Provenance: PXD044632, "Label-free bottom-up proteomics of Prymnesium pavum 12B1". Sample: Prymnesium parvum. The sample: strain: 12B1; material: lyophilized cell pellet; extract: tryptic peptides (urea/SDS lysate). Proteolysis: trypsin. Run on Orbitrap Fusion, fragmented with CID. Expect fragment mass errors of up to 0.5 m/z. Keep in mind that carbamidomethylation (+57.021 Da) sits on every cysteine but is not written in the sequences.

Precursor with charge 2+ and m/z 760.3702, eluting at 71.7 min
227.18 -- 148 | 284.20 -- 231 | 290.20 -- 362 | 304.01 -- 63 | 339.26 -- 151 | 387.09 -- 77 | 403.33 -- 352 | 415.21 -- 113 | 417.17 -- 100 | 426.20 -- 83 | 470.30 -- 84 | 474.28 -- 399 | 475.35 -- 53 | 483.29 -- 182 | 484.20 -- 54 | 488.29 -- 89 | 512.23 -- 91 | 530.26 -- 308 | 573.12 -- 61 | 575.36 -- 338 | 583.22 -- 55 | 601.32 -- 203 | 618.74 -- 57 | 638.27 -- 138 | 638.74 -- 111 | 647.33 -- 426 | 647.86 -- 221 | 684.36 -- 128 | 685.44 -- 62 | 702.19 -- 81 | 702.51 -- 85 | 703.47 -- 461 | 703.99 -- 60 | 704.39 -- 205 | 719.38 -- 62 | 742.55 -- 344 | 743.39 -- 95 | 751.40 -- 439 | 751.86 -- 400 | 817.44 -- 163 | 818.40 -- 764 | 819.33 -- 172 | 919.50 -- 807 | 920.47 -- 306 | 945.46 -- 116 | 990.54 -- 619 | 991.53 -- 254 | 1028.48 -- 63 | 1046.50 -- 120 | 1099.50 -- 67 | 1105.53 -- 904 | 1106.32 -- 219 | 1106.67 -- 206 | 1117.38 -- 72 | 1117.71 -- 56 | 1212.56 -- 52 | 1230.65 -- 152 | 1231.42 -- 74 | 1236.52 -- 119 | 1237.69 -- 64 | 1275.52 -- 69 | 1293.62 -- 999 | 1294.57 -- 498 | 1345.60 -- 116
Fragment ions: 227.18 b2, 284.20 b3, 290.20 y2, 403.33 y3, 415.21 b4, 474.28 y4, 475.35 y4+i, 512.23 b5-18, 530.26 b5, 575.36 y5, 583.22 b6-18, 601.32 b6, 618.74 y11^2, 647.33 y12^2, 684.36 b7-18, 702.51 b7, 703.47 y6, 703.99 y13^2, 751.40 parent-18^2, 817.44 b8, 818.40 y7, 819.33 y7+i, 919.50 y8, 920.47 y8+i, 945.46 b9, 990.54 y9, 991.53 y9+i, 1028.48 b10-18, 1046.50 b10, 1099.50 b11-18, 1105.53 y10, 1117.71 b11, 1212.56 b12-18, 1230.65 b12, 1236.52 y11, 1237.69 y11+i, 1275.52 y12-18, 1293.62 y12, 1294.57 y12+i, 1345.60 b13
Putative IDs:
- LIGMDATDQTAIDR	99%
Mods: none; Elemental formula: C62H106N18O24S; Calculated mass: 1518.7348 Da; Precursor error: -5.9 ppm; Backbone bonds with an ion: 13 of 13; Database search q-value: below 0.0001; From protein: phosphopyruvate hydratase (AB1Y20_018070, A0AB34JN10); Residues: 150-163; Organism: Prymnesium parvum; Neutral mass: 1518.726 Da; Order not fixed by the main ion series: none